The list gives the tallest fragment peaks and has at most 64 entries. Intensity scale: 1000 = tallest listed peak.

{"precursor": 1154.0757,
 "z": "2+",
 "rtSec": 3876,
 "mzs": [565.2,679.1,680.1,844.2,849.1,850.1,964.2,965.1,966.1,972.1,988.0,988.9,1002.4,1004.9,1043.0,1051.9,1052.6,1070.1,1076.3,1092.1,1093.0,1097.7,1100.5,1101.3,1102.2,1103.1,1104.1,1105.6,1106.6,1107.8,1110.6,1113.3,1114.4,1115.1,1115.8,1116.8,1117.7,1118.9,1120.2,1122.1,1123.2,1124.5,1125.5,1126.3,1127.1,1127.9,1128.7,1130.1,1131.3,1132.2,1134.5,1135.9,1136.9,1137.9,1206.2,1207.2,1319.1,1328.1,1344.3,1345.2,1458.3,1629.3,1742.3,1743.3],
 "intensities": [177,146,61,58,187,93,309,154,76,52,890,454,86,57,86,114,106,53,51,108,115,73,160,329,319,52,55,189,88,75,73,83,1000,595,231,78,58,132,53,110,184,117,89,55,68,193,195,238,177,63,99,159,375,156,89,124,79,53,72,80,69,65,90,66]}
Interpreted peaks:
- 565.2: y5
- 679.1: y6
- 849.1: y8
- 964.2: y9
- 1092.1: y11
- 1206.2: y13
- 988.0: y20++
- 1051.9: y21++
- 1101.3: b10
- 1458.3: b15
- 680.1: y6 isotope
- 850.1: y8 isotope
- 965.1: y9 isotope
Likeliest peptide: GFQPGPYQLLGGGAN[Deamidated]AVNPGYTK (unlikely)

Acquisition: Proteolytic enzyme: trypsin. Acquired with CID fragmentation. Fragment masses are of low resolution, good to about 0.5 m/z.